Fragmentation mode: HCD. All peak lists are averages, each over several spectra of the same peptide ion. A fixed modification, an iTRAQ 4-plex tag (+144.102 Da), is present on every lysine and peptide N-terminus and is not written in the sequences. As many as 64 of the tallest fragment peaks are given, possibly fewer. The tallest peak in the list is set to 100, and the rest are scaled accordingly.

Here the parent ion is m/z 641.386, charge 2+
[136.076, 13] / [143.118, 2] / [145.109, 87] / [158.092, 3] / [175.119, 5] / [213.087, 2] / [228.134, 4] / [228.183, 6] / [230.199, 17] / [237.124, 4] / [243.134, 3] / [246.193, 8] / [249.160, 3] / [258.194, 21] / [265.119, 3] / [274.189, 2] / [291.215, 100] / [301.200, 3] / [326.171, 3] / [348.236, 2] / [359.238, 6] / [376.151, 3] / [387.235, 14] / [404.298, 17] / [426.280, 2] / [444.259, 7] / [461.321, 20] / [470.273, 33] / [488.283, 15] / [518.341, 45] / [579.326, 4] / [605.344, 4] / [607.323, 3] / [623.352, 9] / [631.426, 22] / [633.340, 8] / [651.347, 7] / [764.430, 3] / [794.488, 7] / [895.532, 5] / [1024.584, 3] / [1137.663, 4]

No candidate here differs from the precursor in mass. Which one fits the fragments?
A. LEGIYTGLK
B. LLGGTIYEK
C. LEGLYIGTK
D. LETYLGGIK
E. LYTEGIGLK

Option D: LETYLGGIK. Ion types: b and y; matched: 8 for A, 3 for B, 6 for C, 13 for D and 7 for E.

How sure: 99%
Peak identities: 136.076 = Y immonium | 145.109 = tag ion | 228.134 = LGG internal | 230.199 = a1 | 237.124 = TY-CO internal | 258.194 = b1 | 265.119 = TY internal | 274.189 = y1-NH3 | 291.215 = y1 | 359.238 = a2 | 387.235 = b2 | 404.298 = y2 | 461.321 = y3 | 470.273 = b3-H2O | 488.283 = b3 | 518.341 = y4 | 623.352 = a4 | 631.426 = y5 | 633.340 = b4-H2O | 651.347 = b4 | 764.430 = b5 | 794.488 = y6 | 895.532 = y7 | 1024.584 = y8